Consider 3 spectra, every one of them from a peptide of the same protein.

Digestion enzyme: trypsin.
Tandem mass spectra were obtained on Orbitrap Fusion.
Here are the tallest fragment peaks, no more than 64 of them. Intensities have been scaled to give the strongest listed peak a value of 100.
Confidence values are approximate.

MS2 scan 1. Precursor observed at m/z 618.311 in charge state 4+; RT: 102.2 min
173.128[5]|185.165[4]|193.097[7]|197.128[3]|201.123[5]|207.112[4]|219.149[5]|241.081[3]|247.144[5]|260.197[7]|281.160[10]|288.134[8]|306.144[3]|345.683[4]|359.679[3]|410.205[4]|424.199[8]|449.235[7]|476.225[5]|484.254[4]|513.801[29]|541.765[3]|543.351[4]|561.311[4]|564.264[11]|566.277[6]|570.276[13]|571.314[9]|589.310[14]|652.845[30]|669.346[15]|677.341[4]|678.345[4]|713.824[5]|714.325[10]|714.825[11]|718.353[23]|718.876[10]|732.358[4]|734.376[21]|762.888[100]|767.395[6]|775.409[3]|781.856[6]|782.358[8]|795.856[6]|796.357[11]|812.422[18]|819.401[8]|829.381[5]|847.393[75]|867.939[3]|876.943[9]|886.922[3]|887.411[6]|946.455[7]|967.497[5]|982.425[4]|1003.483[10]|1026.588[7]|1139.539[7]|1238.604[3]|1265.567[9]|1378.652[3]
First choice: DGRFIEEVGYYDPTREPSVIK 99%
Ions assigned:
260.197 → y2
359.679 → b6++
424.199 → b7++
476.225 → b4
484.254 → internal-PTRE
513.801 → y9++
543.351 → y5
561.311 → a5
571.314 → y10++
589.310 → b5
652.845 → y11++
718.353 → b6
734.376 → y12++
762.888 → y13++
812.422 → y14++
819.401 → a7
829.381 → b7-H2O
847.393 → b7
867.939 → y15-H2O++
876.943 → y15++
946.455 → b8
1003.483 → b9
1026.588 → y9

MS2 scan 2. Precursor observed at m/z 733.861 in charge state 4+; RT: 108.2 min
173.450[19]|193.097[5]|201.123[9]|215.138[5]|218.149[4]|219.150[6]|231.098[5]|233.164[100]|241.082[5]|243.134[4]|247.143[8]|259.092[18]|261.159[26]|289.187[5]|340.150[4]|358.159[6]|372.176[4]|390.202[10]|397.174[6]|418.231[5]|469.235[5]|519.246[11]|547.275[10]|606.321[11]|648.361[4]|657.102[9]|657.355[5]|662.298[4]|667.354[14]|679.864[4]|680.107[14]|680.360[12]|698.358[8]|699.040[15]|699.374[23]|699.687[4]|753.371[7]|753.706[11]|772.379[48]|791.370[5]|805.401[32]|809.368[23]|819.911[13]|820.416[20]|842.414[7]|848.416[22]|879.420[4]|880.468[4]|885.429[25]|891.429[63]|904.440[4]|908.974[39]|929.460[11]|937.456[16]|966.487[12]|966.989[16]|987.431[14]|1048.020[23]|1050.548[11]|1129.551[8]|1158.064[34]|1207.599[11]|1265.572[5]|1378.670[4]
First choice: FIEEVGYYDPTREPSVIKFDEEAAK 99%
Ions assigned:
201.123 → y2-NH3
215.138 → internal-IE-CO
218.149 → y2
231.098 → internal-EE-CO
233.164 → a2
241.082 → internal-EE-H2O
243.134 → internal-IE
259.092 → internal-EE
261.159 → b2
289.187 → y3
340.150 → internal-EEV-H2O
358.159 → internal-EEV
372.176 → internal-IEE
390.202 → b3
418.231 → y4
469.235 → y8++
519.246 → b4
547.275 → y5
606.321 → y16+++
662.298 → y6
667.354 → y12++
753.371 → y19+++
753.706 → y19+++ M+1
772.379 → y20+++
805.401 → y21+++
809.368 → y7
848.416 → y22+++
891.429 → y23+++
908.974 → y16++
937.456 → y8
966.487 → y17++
966.989 → y17++ M+1
1048.020 → y18++
1050.548 → y9
1129.551 → y19++
1158.064 → y20++
1207.599 → y21++

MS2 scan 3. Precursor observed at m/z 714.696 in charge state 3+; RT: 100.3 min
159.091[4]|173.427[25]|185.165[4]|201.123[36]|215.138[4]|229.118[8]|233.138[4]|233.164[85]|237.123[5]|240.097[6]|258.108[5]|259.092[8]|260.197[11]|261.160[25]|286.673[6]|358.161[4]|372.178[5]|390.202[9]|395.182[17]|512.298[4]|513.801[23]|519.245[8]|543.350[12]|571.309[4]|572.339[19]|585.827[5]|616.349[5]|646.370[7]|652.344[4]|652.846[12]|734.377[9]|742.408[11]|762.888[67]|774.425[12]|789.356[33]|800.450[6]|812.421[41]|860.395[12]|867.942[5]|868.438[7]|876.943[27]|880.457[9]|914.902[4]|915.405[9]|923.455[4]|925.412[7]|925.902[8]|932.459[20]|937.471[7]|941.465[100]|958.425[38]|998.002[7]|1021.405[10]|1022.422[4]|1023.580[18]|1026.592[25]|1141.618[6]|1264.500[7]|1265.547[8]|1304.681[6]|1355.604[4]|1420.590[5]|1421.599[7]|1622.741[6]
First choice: FIEEVGYYDPTREPSVIK 99%
Ions assigned:
201.123 → internal-EV-CO
215.138 → y4-NH3++
229.118 → internal-EV
233.164 → a2
259.092 → internal-EE
260.197 → y2
261.160 → b2
358.161 → internal-EEV
372.178 → internal-IEE
390.202 → b3
513.801 → y9++
519.245 → b4
543.350 → y5
571.309 → y10++
652.846 → y11++
734.377 → y12++
762.888 → y13++
812.421 → y14++
867.942 → y15-H2O++
868.438 → y15-H2O++ M+1
876.943 → y15++
932.459 → y16-H2O++
941.465 → y16++
998.002 → y17++
1026.592 → y9
1141.618 → y10
1304.681 → y11

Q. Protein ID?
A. Small ribosomal subunit protein bS16 (rpsP, A0ABV1D4X3, Enterocloster hominis).

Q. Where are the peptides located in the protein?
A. DGRFIEEVGYYDPTREPSVIK (30-50), FIEEVGYYDPTREPSVIK (33-50), FIEEVGYYDPTREPSVIKFDEEAAK (33-57).

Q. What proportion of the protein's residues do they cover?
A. 35% coverage, from 28 of 80 residues.